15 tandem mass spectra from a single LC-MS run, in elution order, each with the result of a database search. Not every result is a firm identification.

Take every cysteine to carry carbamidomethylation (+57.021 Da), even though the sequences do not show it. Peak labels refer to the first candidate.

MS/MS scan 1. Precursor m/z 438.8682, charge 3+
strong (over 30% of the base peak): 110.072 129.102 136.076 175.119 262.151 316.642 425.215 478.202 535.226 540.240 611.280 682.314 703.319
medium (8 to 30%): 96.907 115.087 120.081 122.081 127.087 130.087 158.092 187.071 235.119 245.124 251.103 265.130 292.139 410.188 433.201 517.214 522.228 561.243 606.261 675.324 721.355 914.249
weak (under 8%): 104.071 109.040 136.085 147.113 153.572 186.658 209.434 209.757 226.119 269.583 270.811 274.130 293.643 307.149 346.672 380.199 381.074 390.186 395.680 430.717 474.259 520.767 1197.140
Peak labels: y1 at 175.119; y2 at 262.151; y3 at 425.215; y4 at 540.240; y5 at 611.280; y6 at 682.314; y7++ at 390.186; b3 at 292.139; b5 at 478.202; b6 at 535.226; b7++ at 316.642; b8 at 703.319; y1-NH3 at 158.092; y2-NH3 at 245.124; y4-H2O at 522.228; y8-NH3++ at 410.188; b3-H2O at 274.130; b6-H2O at 517.214; b12-H2O++ at 561.243; a2 at 127.087; a8 at 675.324; internal AD at 187.071; internal GPA at 226.119; internal PH at 235.119; internal YS at 251.103; immonium H at 110.072; immonium Y at 136.076
Best candidate: GPHADGPAADYSR as its M+1 isotope, probability 0.99
Calculated mass: 1312.5796 Da | Share of listed intensity explained: 74% | Backbone bonds with an ion: 9 of 12 | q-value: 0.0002

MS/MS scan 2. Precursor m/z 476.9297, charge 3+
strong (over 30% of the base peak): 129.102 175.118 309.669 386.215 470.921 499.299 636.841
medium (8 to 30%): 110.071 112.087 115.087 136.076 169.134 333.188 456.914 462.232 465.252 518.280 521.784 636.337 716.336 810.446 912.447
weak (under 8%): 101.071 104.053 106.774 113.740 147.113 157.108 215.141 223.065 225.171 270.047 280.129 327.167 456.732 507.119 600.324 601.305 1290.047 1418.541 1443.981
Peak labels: y1 at 175.118; y3 at 333.188; y4 at 462.232; y5++ at 309.669; y9++ at 521.784; y11++ at 636.337; b3 at 386.215; b4 at 499.299; b7 at 810.446; y1-H2O at 157.108; y5-H2O at 600.324; y5-NH3 at 601.305; y6-NH3 at 716.336; y8-NH3 at 912.447; y8-NH3++ at 456.732; p-NH3+++ at 470.921; immonium Q at 101.071; immonium R-NH3 at 112.087; y11++ iso1 at 636.841
Best candidate: RTQIPVDRETGR as its M+1 isotope, probability 0.99
Calculated mass: 1426.7641 Da | Share of listed intensity explained: 72% | Backbone bonds with an ion: 7 of 11 | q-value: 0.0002

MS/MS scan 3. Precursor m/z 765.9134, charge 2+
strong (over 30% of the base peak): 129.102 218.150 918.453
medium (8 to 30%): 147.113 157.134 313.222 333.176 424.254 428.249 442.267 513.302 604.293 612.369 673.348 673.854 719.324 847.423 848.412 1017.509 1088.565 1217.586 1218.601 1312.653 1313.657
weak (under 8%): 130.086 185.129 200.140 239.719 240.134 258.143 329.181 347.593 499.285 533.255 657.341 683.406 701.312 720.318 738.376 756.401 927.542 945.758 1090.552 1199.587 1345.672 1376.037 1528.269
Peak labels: y1 at 147.113; y2 at 218.150; y3 at 333.176; y5 at 533.255; y6 at 604.293; y7 at 719.324; y8 at 847.423; y9 at 918.453; y10 at 1017.509; y11 at 1088.565; y12 at 1217.586; y13 at 1345.672; y13++ at 673.348; b2 at 185.129; b3 at 313.222; b4 at 442.267; b5 at 513.302; b6 at 612.369; b7 at 683.406; b10++ at 499.285; b13 at 1312.653; y1-H2O at 129.102; y1-NH3 at 130.086; y2-H2O at 200.140; y7-H2O at 701.312; y12-H2O at 1199.587; b4-H2O at 424.254; a2 at 157.134; p-H2O++ at 756.401; internal KE-H2O at 240.134; internal KE at 258.143; internal KEA at 329.181; internal KEAV at 428.249; y13++ iso1 at 673.854; b13 iso1 at 1313.657
Best candidate: AIKEAVAKDAAEDAK as its M+1 isotope, probability 0.99
Calculated mass: 1528.8097 Da | Share of listed intensity explained: 91% | Backbone bonds with an ion: 12 of 14 | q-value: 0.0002

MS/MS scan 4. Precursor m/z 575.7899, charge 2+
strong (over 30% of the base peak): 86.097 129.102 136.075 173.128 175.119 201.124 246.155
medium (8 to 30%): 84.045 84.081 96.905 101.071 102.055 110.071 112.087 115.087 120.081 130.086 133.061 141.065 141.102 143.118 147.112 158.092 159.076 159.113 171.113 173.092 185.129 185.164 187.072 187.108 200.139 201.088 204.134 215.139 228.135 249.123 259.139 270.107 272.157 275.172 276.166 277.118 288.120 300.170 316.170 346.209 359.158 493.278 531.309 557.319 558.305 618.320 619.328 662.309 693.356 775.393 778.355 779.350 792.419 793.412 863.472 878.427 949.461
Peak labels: y1 at 147.112; y2 at 204.134; y6 at 662.309; y7 at 775.393; b2 at 277.118; y1-H2O at 129.102; y1-NH3 at 130.086; y2-NH3 at 187.108; a1 at 102.055; a2 at 249.123; immonium E-H2O at 84.045; immonium K-NH3 at 84.081; immonium L/I at 86.097; immonium Q at 101.071; immonium F at 120.081
Best candidate: EFVLENQSGK, probability 0.90
Calculated mass: 1149.5666 Da | Share of listed intensity explained: 31% | Backbone bonds with an ion: 5 of 9 | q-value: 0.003

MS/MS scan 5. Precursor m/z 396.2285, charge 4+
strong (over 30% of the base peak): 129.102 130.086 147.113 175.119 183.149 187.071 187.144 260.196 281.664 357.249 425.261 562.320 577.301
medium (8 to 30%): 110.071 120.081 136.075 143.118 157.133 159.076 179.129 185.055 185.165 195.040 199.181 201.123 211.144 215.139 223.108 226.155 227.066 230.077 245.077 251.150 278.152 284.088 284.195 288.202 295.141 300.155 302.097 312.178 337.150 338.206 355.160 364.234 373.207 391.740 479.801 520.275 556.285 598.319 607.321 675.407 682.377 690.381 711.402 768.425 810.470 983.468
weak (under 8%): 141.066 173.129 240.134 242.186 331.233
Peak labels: y1 at 147.113; y2 at 260.196; y3 at 357.249; y3++ at 179.129; b2 at 226.155; b5 at 598.319; b6 at 711.402; b7 at 810.470; b10++ at 556.285; y1-H2O at 129.102; y1-NH3 at 130.086; y2-H2O at 242.186; internal GED-H2O at 284.088; internal GED at 302.097; internal PKEDLV at 682.377
Best candidate: KPKEDLVGEDLPLK as its M+1 isotope, probability 0.99
Calculated mass: 1579.8821 Da | Share of listed intensity explained: 33% | Backbone bonds with an ion: 8 of 13 | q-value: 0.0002

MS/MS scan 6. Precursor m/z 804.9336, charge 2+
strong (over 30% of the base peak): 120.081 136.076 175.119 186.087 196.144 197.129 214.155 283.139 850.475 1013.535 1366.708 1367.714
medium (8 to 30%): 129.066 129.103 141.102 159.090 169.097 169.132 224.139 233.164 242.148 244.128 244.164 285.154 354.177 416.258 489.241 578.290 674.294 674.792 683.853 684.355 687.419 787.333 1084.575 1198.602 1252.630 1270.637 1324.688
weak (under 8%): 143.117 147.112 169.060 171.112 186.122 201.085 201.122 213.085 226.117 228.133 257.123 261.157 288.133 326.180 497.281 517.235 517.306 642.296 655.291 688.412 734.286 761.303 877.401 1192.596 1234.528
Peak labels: y1 at 175.119; y4 at 517.306; y6 at 687.419; y7 at 850.475; y8 at 1013.535; y9 at 1084.575; y10 at 1198.602; y12 at 1366.708; y12++ at 683.853; b2 at 242.148; y11-NH3 at 1252.630; b2-H2O at 224.139; b6-NH3 at 578.290; a2 at 214.155; internal ANA at 257.123; internal PAN at 283.139; internal PANA at 354.177; internal PANAY at 517.235; immonium Y at 136.076; y12++ iso1 at 684.355; y12 iso1 at 1367.714
Best candidate: QIPANAYYGIQTLR as its M+1 isotope, probability 0.98
Calculated mass: 1606.8467 Da | Share of listed intensity explained: 54% | Backbone bonds with an ion: 8 of 13 | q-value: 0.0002

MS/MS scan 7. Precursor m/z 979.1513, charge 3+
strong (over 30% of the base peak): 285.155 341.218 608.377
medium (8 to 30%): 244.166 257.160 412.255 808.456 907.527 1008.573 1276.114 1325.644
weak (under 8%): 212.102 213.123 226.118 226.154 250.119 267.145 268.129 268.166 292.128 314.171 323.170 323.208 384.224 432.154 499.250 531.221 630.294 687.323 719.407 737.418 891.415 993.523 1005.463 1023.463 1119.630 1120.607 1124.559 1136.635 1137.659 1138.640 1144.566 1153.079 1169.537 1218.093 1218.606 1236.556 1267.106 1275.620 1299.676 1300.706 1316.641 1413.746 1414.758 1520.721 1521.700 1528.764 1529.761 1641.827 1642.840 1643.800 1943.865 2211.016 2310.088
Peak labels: y2 at 244.166; y3 at 341.218; y18++ at 993.523; y20++ at 1124.559; y21++ at 1153.079; y22++ at 1218.606; y23++ at 1276.114; y24++ at 1325.644; b3 at 285.155; b4 at 384.224; b5 at 499.250; b6 at 630.294; b7 at 687.323; y2-H2O at 226.154; y3-H2O at 323.208; y21-NH3++ at 1144.566; y23-H2O++ at 1267.106; y24-H2O++ at 1316.641; b3-H2O at 267.145; b3-NH3 at 268.129; a3 at 257.160; internal YQ at 292.128; internal VVD at 314.171
Best candidate: NAVVDMGFDTSKLDNYQTVAEPVVPPK as its M+1 isotope, probability 0.90
Calculated mass: 2933.4481 Da | Share of listed intensity explained: 58% | Backbone bonds with an ion: 8 of 26 | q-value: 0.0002

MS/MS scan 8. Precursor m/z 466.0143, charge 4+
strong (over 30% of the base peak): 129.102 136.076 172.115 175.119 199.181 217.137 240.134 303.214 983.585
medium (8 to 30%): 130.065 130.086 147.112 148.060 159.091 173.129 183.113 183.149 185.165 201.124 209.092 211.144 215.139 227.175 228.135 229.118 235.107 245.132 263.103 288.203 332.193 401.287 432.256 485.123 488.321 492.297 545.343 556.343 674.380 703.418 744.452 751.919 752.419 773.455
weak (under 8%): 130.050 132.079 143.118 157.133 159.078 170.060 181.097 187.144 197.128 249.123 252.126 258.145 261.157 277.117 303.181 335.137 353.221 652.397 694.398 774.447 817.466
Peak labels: y1 at 175.119; y2 at 303.214; y3 at 432.256; y4 at 545.343; y5 at 674.380; y6 at 773.455; y8 at 983.585; y8++ at 492.297; y9++ at 556.343; y11++ at 694.398; y12++ at 751.919; b2 at 245.132; a2 at 217.137; y12++ iso1 at 752.419
Best candidate: MLLDFEKPLVELEKR as its M+1 isotope, probability 0.99
Calculated mass: 1859.0227 Da | Share of listed intensity explained: 33% | Backbone bonds with an ion: 11 of 14 | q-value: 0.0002

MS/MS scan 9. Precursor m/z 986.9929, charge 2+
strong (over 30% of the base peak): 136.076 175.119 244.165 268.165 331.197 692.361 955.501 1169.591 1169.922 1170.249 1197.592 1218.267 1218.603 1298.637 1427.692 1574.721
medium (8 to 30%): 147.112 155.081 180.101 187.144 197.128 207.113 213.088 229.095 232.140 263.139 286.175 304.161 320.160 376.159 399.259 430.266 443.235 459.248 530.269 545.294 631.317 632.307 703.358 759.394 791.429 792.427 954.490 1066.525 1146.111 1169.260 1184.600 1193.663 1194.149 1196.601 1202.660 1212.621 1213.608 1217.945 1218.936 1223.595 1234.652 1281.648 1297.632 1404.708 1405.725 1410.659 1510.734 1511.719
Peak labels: y1 at 147.112; y2 at 244.165; y3 at 331.197; y4 at 430.266; y5 at 545.294; y6 at 692.361; y7 at 791.429; y8 at 954.490; y10 at 1196.601; y11 at 1297.632; b3 at 286.175; b4 at 399.259; b12 at 1427.692; b2-H2O at 155.081; b3-H2O at 268.165; b12-NH3 at 1410.659; immonium Y at 136.076; y7 iso1 at 792.427; y8 iso1 at 955.501; y11 iso1 at 1298.637
Best candidate: ATLLM[Oxidation]ETNQYVFDVSPK as its M+1 isotope, probability 0.80; alternatively ATLLM[Oxidation]ETN[Deamidated]QYVFDVSPK, probability 0.15; alternatively ATLLM[Oxidation]ETNQ[Deamidated]YVFDVSPK, probability 0.05

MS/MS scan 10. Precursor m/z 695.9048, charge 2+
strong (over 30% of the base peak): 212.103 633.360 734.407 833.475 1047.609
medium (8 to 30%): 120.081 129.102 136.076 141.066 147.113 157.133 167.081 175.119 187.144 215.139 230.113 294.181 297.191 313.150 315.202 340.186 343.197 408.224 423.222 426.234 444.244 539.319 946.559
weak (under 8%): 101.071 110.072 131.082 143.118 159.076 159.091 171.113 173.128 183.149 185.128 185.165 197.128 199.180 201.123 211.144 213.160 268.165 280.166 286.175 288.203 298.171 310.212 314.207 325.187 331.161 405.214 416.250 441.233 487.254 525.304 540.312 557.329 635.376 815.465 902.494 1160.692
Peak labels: y1 at 147.113; y2 at 294.181; y3 at 423.222; y5 at 633.360; y6 at 734.407; y7 at 833.475; y8 at 946.559; y9 at 1047.609; y10 at 1160.692; b2 at 159.076; b3 at 230.113; b4 at 343.197; b5 at 444.244; b6 at 557.329; y1-H2O at 129.102; y3-H2O at 405.214; y7-H2O at 815.465; b2-H2O at 141.066; b3-H2O at 212.103; b4-H2O at 325.187; b5-H2O at 426.234; b6-H2O at 539.319; a2 at 131.082; a4 at 315.202; a5 at 416.250; internal AI-CO at 157.133; internal VT-CO at 173.128; internal PL-CO at 183.149; internal AI at 185.128; internal LV-CO at 185.165; internal IT-CO at 187.144; internal IT-H2O at 197.128; internal VT at 201.123; internal PL at 211.144; internal LV at 213.160; internal IT at 215.139; internal TAI-H2O at 268.165; internal TAI at 286.175; internal TLV at 314.207; internal PLE at 340.186; internal TPLE at 441.233; internal PLEF at 487.254; immonium F at 120.081
Best candidate: GTAITLVTPLEFK as its M+1 isotope, probability 0.99
Calculated mass: 1388.7915 Da | Share of listed intensity explained: 82% | Backbone bonds with an ion: 10 of 12 | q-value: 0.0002

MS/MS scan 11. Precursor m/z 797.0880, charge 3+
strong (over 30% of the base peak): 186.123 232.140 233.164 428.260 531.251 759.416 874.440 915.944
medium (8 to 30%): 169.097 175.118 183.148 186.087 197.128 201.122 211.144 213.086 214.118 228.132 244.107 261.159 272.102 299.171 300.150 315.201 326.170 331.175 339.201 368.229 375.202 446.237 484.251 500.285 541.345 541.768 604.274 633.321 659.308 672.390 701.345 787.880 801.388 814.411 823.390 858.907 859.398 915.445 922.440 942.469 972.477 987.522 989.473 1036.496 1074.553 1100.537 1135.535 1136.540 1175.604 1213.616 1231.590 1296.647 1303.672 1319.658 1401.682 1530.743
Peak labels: y1 at 175.118; y2 at 232.140; b3 at 315.201; b5 at 604.274; b7 at 814.411; b8 at 942.469; b10 at 1100.537; b11 at 1213.616; b10-H2O++ at 541.768; b12-H2O at 1296.647
Best candidate: KSVCEPLQTGITAIDAM[Oxidation]IPIGR as its M+3 isotope, probability 0.75

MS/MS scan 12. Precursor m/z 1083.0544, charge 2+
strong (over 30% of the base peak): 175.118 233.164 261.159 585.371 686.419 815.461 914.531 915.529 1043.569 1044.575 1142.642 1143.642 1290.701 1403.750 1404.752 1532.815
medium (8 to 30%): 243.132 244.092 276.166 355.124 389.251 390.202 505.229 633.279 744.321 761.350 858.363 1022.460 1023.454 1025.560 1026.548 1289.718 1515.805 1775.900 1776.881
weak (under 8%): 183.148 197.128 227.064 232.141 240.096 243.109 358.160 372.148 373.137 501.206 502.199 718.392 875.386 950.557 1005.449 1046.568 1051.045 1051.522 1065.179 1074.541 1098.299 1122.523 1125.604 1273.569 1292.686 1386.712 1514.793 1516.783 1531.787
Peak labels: y1 at 175.118; y2 at 276.166; y3 at 389.251; y5 at 585.371; y6 at 686.419; y7 at 815.461; y8 at 914.531; y9 at 1043.569; y10 at 1142.642; y11 at 1289.718; y12 at 1403.750; b2 at 261.159; b3 at 390.202; b4 at 505.229; b5 at 633.279; b6 at 761.350; b7 at 875.386; b8 at 1022.460; y9-H2O at 1025.560; y9-NH3 at 1026.548; y10-NH3 at 1125.604; y12-NH3 at 1386.712; y13-NH3 at 1514.793; b6-NH3 at 744.321; b7-NH3 at 858.363; a2 at 233.164; internal PV at 197.128; internal QN at 243.109; internal LE at 243.132; internal DQ at 244.092; internal EDQ-H2O at 355.124; internal LED at 358.160; internal DQQ at 372.148; internal EDQ at 373.137; y8 iso1 at 915.529; y9 iso1 at 1044.575; y10 iso1 at 1143.642; y12 iso1 at 1404.752; y13-NH3 iso1 at 1515.805
Best candidate: FLEDQQNFVEVETPVLTR as its M+1 isotope, probability 0.99
Calculated mass: 2163.0848 Da | Share of listed intensity explained: 84% | Backbone bonds with an ion: 15 of 17 | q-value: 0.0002

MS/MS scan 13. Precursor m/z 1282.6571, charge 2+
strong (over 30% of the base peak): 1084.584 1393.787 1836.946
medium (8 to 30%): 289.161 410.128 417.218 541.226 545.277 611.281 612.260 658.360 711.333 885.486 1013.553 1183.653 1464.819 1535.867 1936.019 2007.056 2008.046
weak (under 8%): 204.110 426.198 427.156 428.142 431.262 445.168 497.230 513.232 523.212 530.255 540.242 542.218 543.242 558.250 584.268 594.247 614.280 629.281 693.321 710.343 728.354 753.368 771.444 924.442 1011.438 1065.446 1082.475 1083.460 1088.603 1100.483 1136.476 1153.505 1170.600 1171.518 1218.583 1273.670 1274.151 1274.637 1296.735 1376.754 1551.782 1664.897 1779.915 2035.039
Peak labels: y2 at 289.161; y3 at 417.218; y4 at 545.277; y5 at 658.360; y6 at 771.444; y7 at 885.486; y10 at 1183.653; y11 at 1296.735; y12 at 1393.787; y13 at 1464.819; y14 at 1535.867; y15 at 1664.897; y16 at 1779.915; y17 at 1836.946; y18 at 1936.019; y19 at 2007.056; b5 at 445.168; b6 at 558.250; b7 at 629.281; b8 at 728.354; b12 at 1100.483; b13 at 1171.518; y12-NH3 at 1376.754; b5-H2O at 427.156; b5-NH3 at 428.142; b6-H2O at 540.242; b6-NH3 at 541.226; b7-H2O at 611.281; b7-NH3 at 612.260; b8-H2O at 710.343; b8-NH3 at 711.333; b11-H2O at 1011.438; b12-H2O at 1082.475; b12-NH3 at 1083.460; b13-H2O at 1153.505; a6 at 530.255; p-NH3++ at 1274.151; y19 iso1 at 2008.046
Best candidate: NN[Deamidated]GTGIAVGDEAAPLIANNLIQQNR, probability 0.98
Calculated mass: 2563.2990 Da | Share of listed intensity explained: 77% | Backbone bonds with an ion: 17 of 24

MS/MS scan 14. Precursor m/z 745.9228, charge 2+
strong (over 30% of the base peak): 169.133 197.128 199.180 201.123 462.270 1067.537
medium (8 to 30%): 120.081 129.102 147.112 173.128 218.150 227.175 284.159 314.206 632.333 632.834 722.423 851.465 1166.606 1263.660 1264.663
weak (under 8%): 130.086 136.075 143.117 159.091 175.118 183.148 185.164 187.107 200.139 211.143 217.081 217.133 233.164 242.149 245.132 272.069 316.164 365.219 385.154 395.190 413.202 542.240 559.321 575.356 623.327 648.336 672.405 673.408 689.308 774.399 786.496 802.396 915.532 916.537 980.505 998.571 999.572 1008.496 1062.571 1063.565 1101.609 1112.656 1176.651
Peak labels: y1 at 147.112; y2 at 218.150; y3 at 365.219; y4 at 462.270; y5 at 575.356; y6 at 722.423; y7 at 851.465; y8 at 980.505; y9 at 1067.537; y10 at 1166.606; y11 at 1263.660; y11++ at 632.333; b2 at 227.175; y1-H2O at 129.102; y1-NH3 at 130.086; y2-H2O at 200.139; y2-NH3 at 201.123; y11-H2O++ at 623.327; a2 at 199.180; internal PV-CO at 169.133; internal LP-CO at 183.148; internal VS at 187.107; internal PV at 197.128; internal LP at 211.143; internal SE at 217.081; internal PVS at 284.159; internal PFA at 316.164; internal PVSE at 413.202; internal PVSEEF at 689.308; immonium F at 120.081; y11++ iso1 at 632.834; y11 iso1 at 1264.663
Best candidate: LLPVSEEFLPFAK as its M+1 isotope, probability 0.99
Calculated mass: 1488.8228 Da | Share of listed intensity explained: 77% | Backbone bonds with an ion: 11 of 12 | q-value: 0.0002

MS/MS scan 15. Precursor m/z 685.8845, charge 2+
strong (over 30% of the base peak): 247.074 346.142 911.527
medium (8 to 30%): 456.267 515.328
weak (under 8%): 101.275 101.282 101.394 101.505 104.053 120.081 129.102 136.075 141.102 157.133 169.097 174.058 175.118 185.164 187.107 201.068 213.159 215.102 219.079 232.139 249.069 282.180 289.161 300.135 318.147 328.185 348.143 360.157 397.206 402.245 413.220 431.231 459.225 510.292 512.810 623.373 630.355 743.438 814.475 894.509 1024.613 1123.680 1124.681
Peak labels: y1 at 175.118; y2 at 232.139; y3 at 289.161; y4 at 402.245; y5 at 515.328; y6 at 630.355; y7 at 743.438; y8 at 814.475; y9 at 911.527; y9++ at 456.267; y10 at 1024.613; y10++ at 512.810; y11 at 1123.680; b2 at 247.074; b3 at 346.142; b4 at 459.225; y9-NH3 at 894.509; a2 at 219.079; a3 at 318.147; a4 at 431.231; internal PA-CO at 141.102; internal PA at 169.097; internal VI-CO at 185.164; internal DV-CO at 187.107; internal VI at 213.159; internal DV at 215.102; internal IPA at 282.180; internal DVI at 328.185; internal PAID at 397.206; internal PAIDL at 510.292; internal PAIDLL at 623.373; immonium M at 104.053; y11 iso1 at 1124.681
Best candidate: MDVIPAIDLLGGR as its M+1 isotope, probability 0.99
Calculated mass: 1368.7435 Da | Share of listed intensity explained: 92% | Backbone bonds with an ion: 11 of 12 | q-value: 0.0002

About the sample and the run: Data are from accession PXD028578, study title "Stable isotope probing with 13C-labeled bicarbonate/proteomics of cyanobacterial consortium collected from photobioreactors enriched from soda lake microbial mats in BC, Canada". Recorded for this sample: organism: cyanobacterial consortium (Candidatus Phormidium alkaliphilum with heterotrophic bacteria); material: cell pellet; treatment: 13C-bicarbonate (2% 13C); setting: stirred photobioreactor, 16:8 h light:dark. The protease used was trypsin. MS2 spectra: HCD, acquired on Q Exactive.